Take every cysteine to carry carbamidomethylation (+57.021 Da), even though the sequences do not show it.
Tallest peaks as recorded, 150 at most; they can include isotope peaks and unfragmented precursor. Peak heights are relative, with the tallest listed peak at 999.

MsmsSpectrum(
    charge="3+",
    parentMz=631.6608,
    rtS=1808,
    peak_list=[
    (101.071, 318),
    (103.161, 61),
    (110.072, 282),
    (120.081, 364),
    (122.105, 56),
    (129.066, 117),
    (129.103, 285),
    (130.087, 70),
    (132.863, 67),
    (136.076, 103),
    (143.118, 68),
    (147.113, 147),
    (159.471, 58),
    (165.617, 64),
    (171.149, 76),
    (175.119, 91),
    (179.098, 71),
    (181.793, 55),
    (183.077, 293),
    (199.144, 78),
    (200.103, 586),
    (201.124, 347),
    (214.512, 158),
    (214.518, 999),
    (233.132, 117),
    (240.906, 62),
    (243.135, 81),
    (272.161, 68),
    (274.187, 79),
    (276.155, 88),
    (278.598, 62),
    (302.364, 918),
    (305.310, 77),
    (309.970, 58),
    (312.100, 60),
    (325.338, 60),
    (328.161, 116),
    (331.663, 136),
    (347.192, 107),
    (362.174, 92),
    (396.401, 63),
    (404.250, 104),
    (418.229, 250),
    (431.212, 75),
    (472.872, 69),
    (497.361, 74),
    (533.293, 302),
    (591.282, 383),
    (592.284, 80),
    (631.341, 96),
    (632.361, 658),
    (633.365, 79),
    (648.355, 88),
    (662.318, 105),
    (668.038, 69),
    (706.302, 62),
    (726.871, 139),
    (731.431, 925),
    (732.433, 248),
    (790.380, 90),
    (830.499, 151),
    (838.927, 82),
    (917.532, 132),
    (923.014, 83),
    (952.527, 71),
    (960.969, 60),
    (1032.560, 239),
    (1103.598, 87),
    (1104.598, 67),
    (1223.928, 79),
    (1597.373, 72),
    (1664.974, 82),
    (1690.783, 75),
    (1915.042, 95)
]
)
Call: M[Oxidation]ITTGAAQADSVVVESGLK
Certainty: 99%
Modifications: oxidation on M1
Formula: C79H137N21O30S
Calculated monoisotopic mass: 1891.9561 Da
Mass error: +2.4 ppm
Intensity explained: 38%
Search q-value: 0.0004
Precursor neutral mass: 1891.961 Da
Fragment annotation:
ion	m/z
y1	147.113
y4	404.250
y5	533.293
y7	731.431
y8	830.499
y9	917.532
y10	1032.560
y11	1103.598
b3	362.174
b6	591.282
b7	662.318
b8	790.380
y1-H2O	129.103
y1-NH3	130.087
a2	233.132
internal GAA	200.103
internal GAAQ	328.161
imm. Q	101.071
b6+i	592.284
y7+i	732.433
y11+i	1104.598

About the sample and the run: In terms of species, the sample is from Legionella pneumophila. Sucrose gradient membrane fractionation into 12 fractions, optional 8 M urea extraction, SDS-PAGE, in-gel trypsin/chymotrypsin digestion; Easy-nLC 1200 reversed phase 57 or 87 min gradient, Q Exactive HF data-dependent HCD. Protease for the digest: trypsin. Ion dissociation was performed by HCD.